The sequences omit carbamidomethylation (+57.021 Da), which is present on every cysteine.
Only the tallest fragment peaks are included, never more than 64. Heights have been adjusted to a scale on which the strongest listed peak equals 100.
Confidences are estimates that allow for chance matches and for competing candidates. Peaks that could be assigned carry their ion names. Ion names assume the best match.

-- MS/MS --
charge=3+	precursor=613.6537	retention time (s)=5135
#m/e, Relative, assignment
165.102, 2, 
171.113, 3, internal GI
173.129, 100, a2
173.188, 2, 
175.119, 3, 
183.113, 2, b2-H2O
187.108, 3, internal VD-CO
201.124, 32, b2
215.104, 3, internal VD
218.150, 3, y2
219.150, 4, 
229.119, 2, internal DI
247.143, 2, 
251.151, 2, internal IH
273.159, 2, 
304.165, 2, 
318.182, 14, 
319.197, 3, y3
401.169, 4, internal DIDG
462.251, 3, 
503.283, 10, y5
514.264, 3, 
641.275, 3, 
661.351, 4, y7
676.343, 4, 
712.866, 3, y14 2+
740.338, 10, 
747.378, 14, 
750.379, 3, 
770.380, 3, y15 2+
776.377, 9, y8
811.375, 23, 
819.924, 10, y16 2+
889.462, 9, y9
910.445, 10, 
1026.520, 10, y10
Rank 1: SIVDIDGIHLDGTPSTAK - almost certain
Theoretical neutral mass: 1837.9422 Da; Explained intensity: 67%; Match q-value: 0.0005; Residues the ladder does not order: S1-I2, I5-I8, G12-T13, P14-S15, A17-K18

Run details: enzyme=trypsin. Spectrometer: Q Exactive.